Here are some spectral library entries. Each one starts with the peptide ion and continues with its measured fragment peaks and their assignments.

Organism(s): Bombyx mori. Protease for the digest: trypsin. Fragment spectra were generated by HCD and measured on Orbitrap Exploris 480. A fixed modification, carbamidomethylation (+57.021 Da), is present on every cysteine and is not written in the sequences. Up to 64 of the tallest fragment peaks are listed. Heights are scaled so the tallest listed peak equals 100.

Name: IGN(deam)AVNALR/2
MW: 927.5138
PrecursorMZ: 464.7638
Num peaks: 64
101.071 23
102.055 16
110.072 28
116.071 6
120.081 46
128.107 49
129.103 55
130.087 31
136.076 51
143.118 12 a2
147.113 43
155.082 10
158.093 11 y1-NH3
159.077 11
159.093 7
169.134 13
171.113 17 b2
173.129 10
175.120 54 y1
183.150 28
197.129 12
199.181 26
201.124 8
204.135 7
211.145 8
214.156 32
215.138 15
242.151 6
249.159 6
260.198 10
272.173 7
343.174 9
375.198 6
402.248 14
432.199 12
447.236 8
458.242 7
458.322 6
461.248 14
473.285 20 y4
501.247 14
517.276 8
531.290 13
532.273 6
554.291 6
555.358 8
560.319 6
572.353 22 y5
588.286 10
621.376 16
643.394 34 y6
653.330 11
684.404 10
685.331 15
687.396 29
688.384 7
703.338 25
716.361 6
717.360 17
758.418 29 y7
774.342 22
815.439 100 y8
820.404 6
830.457 10
Conf.: 99%

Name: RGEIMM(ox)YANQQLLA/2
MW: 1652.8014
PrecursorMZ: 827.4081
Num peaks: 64
175.120 17
185.092 22
199.181 25 internal LL-CO
203.139 27 y2
214.155 11 internal QL-CO
226.082 12
227.176 23 internal LL
239.114 10
240.098 12
242.151 13 internal QL
243.109 33 internal NQ
244.166 12
257.125 22 internal QQ
284.161 18
343.172 15 b3
354.141 20
367.671 29
371.167 21 internal NQQ
449.204 23 b7++
456.261 25 b4
484.722 36 b8++
541.744 23 b9++
550.257 11
573.775 15
587.301 40 b5
588.287 37
597.247 14
605.280 10
605.773 94 b10++
637.803 15
649.314 15
660.801 11 b11-H2O++
661.290 31 b11-NH3++
669.802 51 b11++
694.345 17
726.346 26 b12++
734.334 90 b6
779.379 14
809.413 22
812.389 10
869.404 19 a7
897.398 69 b7
904.440 15 b8-CH4SO
940.439 18 a8
968.435 100 b8
983.445 10
1018.484 19 b9-CH4SO
1029.529 14
1067.511 13
1082.478 67 b9
1129.513 12
1146.539 16 b10-CH4SO
1182.544 14 a10
1210.538 55 b10
1246.589 11
1258.553 11
1274.594 23 b11-CH4SO
1310.597 13 a11
1338.596 49 b11
1359.695 11
1371.635 10
1387.692 9
1423.689 11 a12
1451.677 17 b12
Conf.: 95%